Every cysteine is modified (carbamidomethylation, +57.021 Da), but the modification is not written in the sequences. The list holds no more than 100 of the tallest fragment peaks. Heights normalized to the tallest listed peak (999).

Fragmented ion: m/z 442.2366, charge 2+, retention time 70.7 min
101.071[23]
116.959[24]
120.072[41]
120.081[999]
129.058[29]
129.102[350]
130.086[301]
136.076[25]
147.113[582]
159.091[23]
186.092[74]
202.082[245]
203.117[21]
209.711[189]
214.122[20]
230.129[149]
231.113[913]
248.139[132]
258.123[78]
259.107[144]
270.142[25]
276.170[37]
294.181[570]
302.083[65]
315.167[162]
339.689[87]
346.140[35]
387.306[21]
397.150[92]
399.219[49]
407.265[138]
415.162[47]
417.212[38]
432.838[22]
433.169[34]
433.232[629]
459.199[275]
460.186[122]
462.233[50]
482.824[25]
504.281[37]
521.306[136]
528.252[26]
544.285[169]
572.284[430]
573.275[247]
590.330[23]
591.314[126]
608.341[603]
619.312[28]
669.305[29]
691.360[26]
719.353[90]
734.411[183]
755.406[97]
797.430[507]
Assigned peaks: 147.113 is y1, 294.181 is y2, 407.265 is y3, 521.306 is y4, 608.341 is y5, 755.406 is y6, 129.102 is y1-H2O, 130.086 is y1-NH3, 276.170 is y2-H2O, 504.281 is y4-NH3, 590.330 is y5-H2O, 591.314 is y5-NH3, 258.123 is b2-H2O, 259.107 is b2-NH3, 346.140 is b3-NH3, 459.199 is b4-H2O, 460.186 is b4-NH3, 572.284 is b5-H2O, 719.353 is b6-H2O, 101.071 is a1, 248.139 is a2, 433.232 is p-H2O++, 202.082 is int SN, 315.167 is int SNL, 462.233 is int FSNL, 120.081 is immonium F
Matches:
* QFSNLFK 0.99
Explained intensity: 67%
Bond coverage: 6 of 6
From protein: Small ribosomal subunit protein uS4 (rpsD, A0A3S6QNI3)
Position in protein: 67-73
Neutral mass: 882.459 Da

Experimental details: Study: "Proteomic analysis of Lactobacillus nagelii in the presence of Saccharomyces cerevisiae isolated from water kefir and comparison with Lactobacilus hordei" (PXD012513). The sample: organism: Liquorilactobacillus hordei; strain: TMW 1.1822; material: whole culture cells; treatment: none (single culture); time: 10 hour; medium: water kefir medium. Enzyme used for proteolysis: trypsin. These are HCD spectra acquired on Q Exactive HF.